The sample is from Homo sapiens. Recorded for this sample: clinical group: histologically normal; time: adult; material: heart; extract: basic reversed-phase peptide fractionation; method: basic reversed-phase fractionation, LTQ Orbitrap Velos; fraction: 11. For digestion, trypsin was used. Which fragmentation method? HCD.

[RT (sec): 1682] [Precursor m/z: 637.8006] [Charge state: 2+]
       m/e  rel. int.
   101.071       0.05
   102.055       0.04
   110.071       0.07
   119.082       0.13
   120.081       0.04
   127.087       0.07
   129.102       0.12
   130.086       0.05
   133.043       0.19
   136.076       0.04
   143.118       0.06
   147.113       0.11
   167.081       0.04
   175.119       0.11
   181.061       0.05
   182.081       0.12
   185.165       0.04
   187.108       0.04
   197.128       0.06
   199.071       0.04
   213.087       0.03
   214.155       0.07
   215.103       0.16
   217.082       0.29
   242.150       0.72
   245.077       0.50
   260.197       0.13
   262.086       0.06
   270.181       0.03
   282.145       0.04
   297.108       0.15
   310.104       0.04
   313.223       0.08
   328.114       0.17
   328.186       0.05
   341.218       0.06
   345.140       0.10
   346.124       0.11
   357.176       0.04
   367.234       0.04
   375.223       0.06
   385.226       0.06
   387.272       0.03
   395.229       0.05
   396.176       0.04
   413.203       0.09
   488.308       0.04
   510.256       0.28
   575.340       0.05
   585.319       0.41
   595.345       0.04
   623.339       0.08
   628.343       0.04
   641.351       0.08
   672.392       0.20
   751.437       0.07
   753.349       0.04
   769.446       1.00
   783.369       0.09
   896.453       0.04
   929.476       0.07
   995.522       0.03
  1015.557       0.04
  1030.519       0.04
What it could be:
* DQ[Deamidated]TC[Carbamidomethyl]PPSIDLK, probability 99%
PTMs: deamidation on Q2 and carbamidomethylation on C4 | Formula: C53H87N13O21S | Error: +0.5 ppm | Explained intensity: 54% | Backbone bonds with an ion: 9 of 10 | Protein: Titin (TTN, Q8WZ42) | Protein's organism: Homo sapiens
Peak annotations: {"147.113": "y1", "260.197": "y2", "375.223": "y3", "488.308": "y4", "575.340": "y5", "672.392": "y6", "769.446": "y7", "385.226": "y7++", "929.476": "y8", "1030.519": "y9", "245.077": "b2", "346.124": "b3", "129.102": "y1-H2O", "130.086": "y1-NH3", "328.186": "y6-NH3++", "751.437": "y7-H2O", "328.114": "b3-H2O", "217.082": "a2", "262.086": "internal TC[Carbamidomethyl]", "282.145": "internal PPS", "395.229": "internal PPSI", "413.203": "internal PSID", "510.256": "internal PPSID", "623.339": "internal PPSIDL", "133.043": "immonium C(cam)"}